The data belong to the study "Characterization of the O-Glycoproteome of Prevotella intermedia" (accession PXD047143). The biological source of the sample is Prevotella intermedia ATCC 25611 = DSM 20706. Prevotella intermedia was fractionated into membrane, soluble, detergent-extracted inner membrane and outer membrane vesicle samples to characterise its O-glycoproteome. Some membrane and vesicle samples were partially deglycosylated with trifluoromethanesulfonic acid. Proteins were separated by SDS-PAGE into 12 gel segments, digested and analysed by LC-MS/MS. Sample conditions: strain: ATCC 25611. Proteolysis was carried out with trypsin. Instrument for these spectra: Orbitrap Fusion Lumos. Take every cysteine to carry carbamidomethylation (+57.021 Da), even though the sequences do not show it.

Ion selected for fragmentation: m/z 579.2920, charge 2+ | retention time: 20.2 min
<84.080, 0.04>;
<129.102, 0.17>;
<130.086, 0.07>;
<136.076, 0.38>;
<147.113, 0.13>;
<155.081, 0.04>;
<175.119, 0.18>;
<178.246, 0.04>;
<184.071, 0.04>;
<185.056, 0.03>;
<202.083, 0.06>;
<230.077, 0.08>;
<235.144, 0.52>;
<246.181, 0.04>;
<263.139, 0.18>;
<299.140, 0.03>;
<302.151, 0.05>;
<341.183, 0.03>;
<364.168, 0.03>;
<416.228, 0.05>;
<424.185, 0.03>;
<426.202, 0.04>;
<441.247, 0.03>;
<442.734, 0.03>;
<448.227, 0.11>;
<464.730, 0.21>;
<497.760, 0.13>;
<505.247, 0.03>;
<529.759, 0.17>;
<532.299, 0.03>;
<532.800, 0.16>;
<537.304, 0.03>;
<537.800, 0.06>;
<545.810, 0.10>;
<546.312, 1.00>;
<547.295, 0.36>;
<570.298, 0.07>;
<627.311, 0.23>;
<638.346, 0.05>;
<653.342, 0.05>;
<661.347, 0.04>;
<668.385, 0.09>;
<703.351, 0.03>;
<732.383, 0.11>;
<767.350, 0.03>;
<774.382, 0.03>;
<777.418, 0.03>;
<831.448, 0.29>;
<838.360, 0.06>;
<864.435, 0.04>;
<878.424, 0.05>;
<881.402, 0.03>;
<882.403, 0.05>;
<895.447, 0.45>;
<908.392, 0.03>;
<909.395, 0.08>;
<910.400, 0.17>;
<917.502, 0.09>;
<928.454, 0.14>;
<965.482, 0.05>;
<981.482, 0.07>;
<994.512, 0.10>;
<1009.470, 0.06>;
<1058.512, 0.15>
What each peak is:
| m/z | ion |
|---|---|
| 147.113 | y1 |
| 505.247 | y4 |
| 661.347 | y5 |
| 732.383 | y6 |
| 895.447 | y7 |
| 448.227 | y7++ |
| 1058.512 | y8 |
| 529.759 | y8++ |
| 263.139 | b2 |
| 426.202 | b3 |
| 653.342 | b5 |
| 864.435 | b7 |
| 129.102 | y1-H2O |
| 130.086 | y1-NH3 |
| 441.247 | y4-CH4SO |
| 668.385 | y6-CH4SO |
| 831.448 | y7-CH4SO |
| 878.424 | y7-NH3 |
| 416.228 | y7-CH4SO++ |
| 994.512 | y8-CH4SO |
| 497.760 | y8-CH4SO++ |
| 235.144 | a2 |
| 547.295 | parent-CH4SO++ |
| 84.080 | immonium K-NH3 |
| 136.076 | immonium Y |
Peptide matches:
  VYYARPNM(+15.99)K (99%)
PTMs: oxidation on M8 | Chemical formula: C52H80N14O14S | Bond coverage: 7 of 8 | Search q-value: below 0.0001 | Protein match: Lipoprotein (CUB97_11090, A0A2M8M3X2) | Location: 135-143 | Organism: Prevotella intermedia